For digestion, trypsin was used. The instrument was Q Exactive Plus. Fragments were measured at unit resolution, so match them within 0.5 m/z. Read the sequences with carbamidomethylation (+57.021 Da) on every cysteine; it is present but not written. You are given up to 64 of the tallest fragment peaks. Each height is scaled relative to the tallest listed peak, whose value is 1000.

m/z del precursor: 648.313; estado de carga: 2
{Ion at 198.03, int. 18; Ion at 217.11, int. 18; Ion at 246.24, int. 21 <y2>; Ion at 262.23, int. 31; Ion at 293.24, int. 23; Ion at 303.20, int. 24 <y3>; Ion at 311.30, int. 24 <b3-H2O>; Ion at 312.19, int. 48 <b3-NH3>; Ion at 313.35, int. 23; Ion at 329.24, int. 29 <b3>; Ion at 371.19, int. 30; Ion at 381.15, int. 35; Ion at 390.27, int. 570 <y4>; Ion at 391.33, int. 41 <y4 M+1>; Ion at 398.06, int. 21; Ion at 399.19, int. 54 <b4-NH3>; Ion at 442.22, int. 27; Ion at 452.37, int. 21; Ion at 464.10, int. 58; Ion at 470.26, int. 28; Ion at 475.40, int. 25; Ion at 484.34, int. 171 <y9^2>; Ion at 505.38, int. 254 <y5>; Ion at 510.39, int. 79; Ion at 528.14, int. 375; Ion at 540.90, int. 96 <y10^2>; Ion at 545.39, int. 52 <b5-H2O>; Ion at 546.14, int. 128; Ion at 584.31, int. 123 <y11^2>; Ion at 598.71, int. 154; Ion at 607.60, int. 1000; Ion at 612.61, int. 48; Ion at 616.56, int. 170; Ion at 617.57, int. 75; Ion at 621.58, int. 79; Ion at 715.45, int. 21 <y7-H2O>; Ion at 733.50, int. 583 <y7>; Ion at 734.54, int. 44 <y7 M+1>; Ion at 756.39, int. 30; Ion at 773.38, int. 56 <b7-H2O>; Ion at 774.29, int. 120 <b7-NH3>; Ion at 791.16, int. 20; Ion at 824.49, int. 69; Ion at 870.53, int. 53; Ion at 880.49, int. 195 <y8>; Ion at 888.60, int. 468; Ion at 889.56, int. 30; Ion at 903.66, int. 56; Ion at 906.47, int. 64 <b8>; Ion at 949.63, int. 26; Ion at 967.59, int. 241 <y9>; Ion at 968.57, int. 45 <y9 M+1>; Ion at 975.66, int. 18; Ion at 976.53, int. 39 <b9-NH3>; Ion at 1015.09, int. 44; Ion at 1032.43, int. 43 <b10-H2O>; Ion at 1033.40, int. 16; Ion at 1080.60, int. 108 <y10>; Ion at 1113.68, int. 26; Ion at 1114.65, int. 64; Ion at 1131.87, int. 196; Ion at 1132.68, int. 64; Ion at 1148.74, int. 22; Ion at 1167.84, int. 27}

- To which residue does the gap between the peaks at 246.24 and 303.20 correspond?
  They sit 56.96 apart, and that matches glycine (G) (residue mass 57.02).

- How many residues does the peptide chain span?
  12 amino acid residues.

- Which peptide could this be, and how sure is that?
    QSLSM(ox)VEDSGVK (0.99)